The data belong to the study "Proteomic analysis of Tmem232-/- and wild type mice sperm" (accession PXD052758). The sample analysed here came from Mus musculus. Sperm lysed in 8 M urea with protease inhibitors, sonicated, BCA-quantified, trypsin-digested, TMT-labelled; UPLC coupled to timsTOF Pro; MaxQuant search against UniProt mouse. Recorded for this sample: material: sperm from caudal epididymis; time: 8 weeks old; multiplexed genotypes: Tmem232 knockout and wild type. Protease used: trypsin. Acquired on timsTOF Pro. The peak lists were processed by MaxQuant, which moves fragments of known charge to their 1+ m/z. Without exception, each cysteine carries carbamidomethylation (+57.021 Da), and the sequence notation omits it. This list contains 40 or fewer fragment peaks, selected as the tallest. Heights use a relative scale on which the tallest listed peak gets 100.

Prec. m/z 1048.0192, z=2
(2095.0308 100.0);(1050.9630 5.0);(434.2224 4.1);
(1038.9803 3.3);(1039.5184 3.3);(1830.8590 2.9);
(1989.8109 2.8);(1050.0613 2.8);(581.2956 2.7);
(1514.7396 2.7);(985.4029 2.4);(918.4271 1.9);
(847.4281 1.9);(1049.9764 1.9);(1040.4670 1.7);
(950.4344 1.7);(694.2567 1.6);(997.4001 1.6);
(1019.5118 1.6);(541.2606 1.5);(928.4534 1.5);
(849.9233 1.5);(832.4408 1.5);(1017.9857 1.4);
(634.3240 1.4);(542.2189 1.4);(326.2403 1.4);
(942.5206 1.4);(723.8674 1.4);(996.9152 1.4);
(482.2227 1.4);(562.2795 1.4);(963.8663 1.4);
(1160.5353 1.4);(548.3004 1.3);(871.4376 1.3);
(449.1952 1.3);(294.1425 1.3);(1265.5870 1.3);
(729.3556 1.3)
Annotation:
434.2224  y4
562.2795  y5 +Q
950.4344  y9
1514.7396  y14
871.4376  y16++ +QV
482.2227  b4
581.2956  b5 +V
1160.5353  y11-NH3
2095.0308  prec
Candidate: (pyro)-QELQVLHSNLETSAQSEAK [strong, 90%]
Mods: cyclisation to pyroglutamate on the N-terminus; Error: +0.4 ppm; Matched intensity: 66%; Backbone bonds with an ion: 6 of 18; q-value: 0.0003; Protein: Huntingtin-interacting protein 1 (Hip1, Q8VD75); Position in protein: 539-557; Observed mass: 2094.024 Da; Order not shown by the fragments: Q1-L3, L6-L10, E11-A14, S16-K19